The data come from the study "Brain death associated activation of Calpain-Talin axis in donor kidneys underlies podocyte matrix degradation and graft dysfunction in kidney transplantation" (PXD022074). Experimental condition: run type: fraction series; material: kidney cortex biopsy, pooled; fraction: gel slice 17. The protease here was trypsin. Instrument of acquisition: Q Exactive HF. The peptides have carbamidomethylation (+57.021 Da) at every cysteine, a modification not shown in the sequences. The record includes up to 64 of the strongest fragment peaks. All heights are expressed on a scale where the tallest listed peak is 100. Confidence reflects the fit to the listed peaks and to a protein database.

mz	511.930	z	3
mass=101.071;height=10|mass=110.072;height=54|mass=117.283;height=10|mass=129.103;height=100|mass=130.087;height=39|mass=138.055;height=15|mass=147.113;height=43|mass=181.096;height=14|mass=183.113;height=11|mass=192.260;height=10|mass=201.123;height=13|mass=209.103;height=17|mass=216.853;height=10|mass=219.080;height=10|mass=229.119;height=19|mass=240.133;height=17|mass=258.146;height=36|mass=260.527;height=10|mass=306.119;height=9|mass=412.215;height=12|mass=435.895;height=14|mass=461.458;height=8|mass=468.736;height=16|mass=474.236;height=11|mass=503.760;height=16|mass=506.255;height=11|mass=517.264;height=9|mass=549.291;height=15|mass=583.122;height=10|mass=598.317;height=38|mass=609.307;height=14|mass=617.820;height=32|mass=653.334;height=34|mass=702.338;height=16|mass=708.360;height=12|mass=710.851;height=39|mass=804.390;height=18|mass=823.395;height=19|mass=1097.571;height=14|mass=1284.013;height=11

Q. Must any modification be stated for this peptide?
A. Modifications to report: none.

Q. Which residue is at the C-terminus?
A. K, lysine.

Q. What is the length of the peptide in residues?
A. 13 residues long.

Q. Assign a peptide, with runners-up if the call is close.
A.
1) IDAHNTRQPPEQK (confidence 0.99)

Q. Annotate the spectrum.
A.
imm Q: 101.071
imm H: 110.072
y1-H2O: 129.103
y1-NH3: 130.087
y1: 147.113
a2: 201.123
internal AH: 209.103
b2: 229.119
y2-NH3: 258.146
y10^3: 412.215
y11^3: 435.895
b8^2: 468.736
y12^3: 474.236
parent-NH3^3: 506.255
b9^2: 517.264
y9^2: 549.291
y5: 598.317
y10-NH3^2: 609.307
y10^2: 617.820
y11^2: 653.334
y12-NH3^2: 702.338
y12^2: 710.851
y9: 1097.571